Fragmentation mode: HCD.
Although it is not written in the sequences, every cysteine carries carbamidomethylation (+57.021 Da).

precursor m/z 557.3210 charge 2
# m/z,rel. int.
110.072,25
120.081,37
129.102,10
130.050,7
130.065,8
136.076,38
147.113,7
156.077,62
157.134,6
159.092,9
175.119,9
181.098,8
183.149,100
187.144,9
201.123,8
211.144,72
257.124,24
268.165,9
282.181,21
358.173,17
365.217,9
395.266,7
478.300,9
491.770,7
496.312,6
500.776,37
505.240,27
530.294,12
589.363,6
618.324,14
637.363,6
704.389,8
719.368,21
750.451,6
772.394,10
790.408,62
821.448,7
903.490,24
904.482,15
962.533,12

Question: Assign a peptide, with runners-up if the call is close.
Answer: LPIATIFTTH (prob. 0.99)

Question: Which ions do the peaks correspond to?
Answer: imm(H) 110.072; imm(F) 120.081; y1 156.077; a2 183.149; b2 211.144; y2 257.124; internal-PIA 282.181; y3 358.173; b4 395.266; b5-18 478.300; y9-18^2 491.770; b5 496.312; y9^2 500.776; y4 505.240; y5 618.324; y6 719.368; y7-18 772.394; y7 790.408; y8 903.490

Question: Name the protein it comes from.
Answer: Glycogen [starch] synthase, liver (GYS2, P54840), residues 196 to 205.

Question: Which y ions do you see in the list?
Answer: y1, y2, y3, y4, y5, y6, y7, y8 and y9.

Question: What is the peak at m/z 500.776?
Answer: m/z 500.776 represents y9^2, namely the last 9 residues (PIATIFTTH), charge 2+.

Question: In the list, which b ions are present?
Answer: b2, b4 and b5.